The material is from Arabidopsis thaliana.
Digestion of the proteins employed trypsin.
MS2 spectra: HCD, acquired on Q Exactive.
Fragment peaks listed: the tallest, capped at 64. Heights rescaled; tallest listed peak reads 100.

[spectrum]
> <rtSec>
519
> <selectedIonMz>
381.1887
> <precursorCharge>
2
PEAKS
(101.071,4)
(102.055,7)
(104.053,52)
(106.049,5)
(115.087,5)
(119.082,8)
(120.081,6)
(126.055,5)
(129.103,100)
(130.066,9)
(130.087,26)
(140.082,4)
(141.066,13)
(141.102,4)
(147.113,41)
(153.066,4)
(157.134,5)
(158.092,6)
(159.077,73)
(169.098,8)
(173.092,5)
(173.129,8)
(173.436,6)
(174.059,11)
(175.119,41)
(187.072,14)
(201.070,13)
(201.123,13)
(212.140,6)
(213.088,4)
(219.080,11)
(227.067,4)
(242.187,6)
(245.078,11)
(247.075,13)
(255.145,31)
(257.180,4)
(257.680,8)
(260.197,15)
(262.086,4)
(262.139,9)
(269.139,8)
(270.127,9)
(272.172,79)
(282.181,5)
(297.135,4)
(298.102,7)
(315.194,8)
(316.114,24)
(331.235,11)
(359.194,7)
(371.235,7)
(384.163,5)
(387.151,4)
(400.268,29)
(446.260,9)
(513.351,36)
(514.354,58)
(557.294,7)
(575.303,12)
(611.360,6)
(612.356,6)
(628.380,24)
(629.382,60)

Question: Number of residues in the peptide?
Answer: 7 residues.

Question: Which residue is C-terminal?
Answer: K, lysine.

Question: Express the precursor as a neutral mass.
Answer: Applying (m/z − 1.00728) × 2 yields 760.363 Da.

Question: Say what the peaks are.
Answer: 147.113: y1 +K, 260.197: y2 +I, 331.235: y3 +A, 446.260: y4 +D, 575.303: y5 +E, 187.072: b2 +DA, 316.114: b3 +E, 129.103: y1-H2O, 130.087: y1-NH3, 242.187: y2-H2O, 557.294: y5-H2O, 298.102: b3-H2O, 159.077: a2, 387.151: int(AEDA), 102.055: imm E

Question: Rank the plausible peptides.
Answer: DAEDAIK
Reliability: almost certain, 98%

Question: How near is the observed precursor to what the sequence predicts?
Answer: Compared with the calculated m/z (381.1874), the error amounts to +3.3 ppm.

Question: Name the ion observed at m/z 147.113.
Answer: What appears at m/z 147.113 is y1, namely the last residue (K), charge 1+.

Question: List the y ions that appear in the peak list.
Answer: y1, y2, y3, y4 and y5.

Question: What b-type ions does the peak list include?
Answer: b2 and b3.